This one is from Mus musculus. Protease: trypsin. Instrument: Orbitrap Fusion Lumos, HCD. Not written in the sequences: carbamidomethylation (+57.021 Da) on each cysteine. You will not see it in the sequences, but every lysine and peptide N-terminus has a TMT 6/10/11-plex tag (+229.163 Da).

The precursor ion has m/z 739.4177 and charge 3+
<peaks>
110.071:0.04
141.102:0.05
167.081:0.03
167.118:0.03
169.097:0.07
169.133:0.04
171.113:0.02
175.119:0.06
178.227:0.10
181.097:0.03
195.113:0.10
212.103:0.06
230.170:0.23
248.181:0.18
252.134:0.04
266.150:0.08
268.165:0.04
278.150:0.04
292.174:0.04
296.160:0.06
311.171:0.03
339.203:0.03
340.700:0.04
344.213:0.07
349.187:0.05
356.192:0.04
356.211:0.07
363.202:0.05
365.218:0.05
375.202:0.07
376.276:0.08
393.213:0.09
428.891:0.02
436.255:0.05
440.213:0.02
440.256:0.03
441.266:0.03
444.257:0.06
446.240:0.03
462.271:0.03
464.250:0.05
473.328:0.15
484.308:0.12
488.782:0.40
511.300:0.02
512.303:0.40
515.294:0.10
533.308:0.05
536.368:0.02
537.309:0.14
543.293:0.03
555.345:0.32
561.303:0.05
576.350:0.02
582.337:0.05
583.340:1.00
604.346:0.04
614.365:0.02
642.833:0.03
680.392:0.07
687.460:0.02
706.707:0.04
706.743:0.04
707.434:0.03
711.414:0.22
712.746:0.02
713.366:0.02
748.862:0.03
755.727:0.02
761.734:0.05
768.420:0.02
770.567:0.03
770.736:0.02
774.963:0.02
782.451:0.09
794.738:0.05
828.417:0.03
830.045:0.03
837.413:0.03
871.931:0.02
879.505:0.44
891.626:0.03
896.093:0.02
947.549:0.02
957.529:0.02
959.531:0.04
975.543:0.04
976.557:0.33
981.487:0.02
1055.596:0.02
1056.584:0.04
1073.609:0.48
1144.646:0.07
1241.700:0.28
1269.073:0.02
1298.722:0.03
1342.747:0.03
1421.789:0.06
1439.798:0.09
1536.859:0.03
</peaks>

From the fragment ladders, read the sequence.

The 3+ precursor at m/z 739.4177 corresponds to a neutral mass of 2215.231 Da.

y series, C-terminal residue first, counted from water plus a proton (19.018):
y1 175.119: +156.101 = R
y? 444.257: +269.138 = a gap, left open
y? 515.294: +71.037 = A
y? 614.365: +99.071 = V
y? 711.414: +97.049 = P
y? 782.451: +71.037 = A
y? 879.505: +97.054 = P
y? 976.557: +97.052 = P
y? 1073.609: +97.052 = P
y? 1144.646: +71.037 = A
y? 1241.700: +97.054 = P
y? 1342.747: +101.047 = T
y? 1439.798: +97.051 = P
y? 1536.859: +97.061 = P
From the final y ion to the whole peptide (MH+): 679.38 = a gap, left open

The b ladder begins at 1.007 (a proton) and is read from the N-terminus:
b? 344.213: +343.206 = a mass that would fit N, or G + G, after taking off the terminal +229.16
b? 441.266: +97.053 = P
b? 512.303: +71.037 = A
b? 583.340: +71.037 = A
b? 680.392: +97.052 = P
b? 975.543: +295.151 = a gap, left open

Reading, N- to C-terminus: [gap 343.206]PAAPPPTPAPPPAPVA[gap 269.138]R (unresolved stretches are given as masses).

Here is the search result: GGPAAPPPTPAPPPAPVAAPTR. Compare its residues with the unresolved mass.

- (+229.16)-GG: calculated 343.206, observed 343.206
- APT: calculated 269.138, observed 269.138
Whole peptide: calculated 2215.232 Da, measured 2215.231.

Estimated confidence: confident
Ions assigned:
141.102 int PA-CO
167.118 int PP-CO
169.097 int PA
171.113 int VA
175.119 y1+
195.113 int PP
230.170 whole tag
266.150 int APP
268.165 int APV
278.150 int PPT-H2O
296.160 int PPT
339.203 int APVA
344.213 b2+
356.192 y3-NH3+
356.211 y7++
363.202 int APPP
365.218 int PAPV
393.213 int PPPT
436.255 int PAPVA
440.256 y9++
441.266 b3+
444.257 y4+
462.271 int PPAPV
464.250 int PPTPA
484.308 a4+
488.782 y10++
512.303 b4+
515.294 y5+
533.308 int PPAPVA
537.309 y11++
555.345 a5+
561.303 int PPPTPA
583.340 b5+
614.365 y6+
680.392 b6+
711.414 y7+
782.451 y8+
879.505 y9+
947.549 a9+
957.529 b9-H2O+
959.531 y10-NH3+
975.543 b9+
976.557 y10+
1055.596 y11-H2O+
1056.584 y11-NH3+
1073.609 y11+
1144.646 y12+
1241.700 y13+
1342.747 y14+
1421.789 y15-H2O+
1439.798 y15+
1536.859 y16+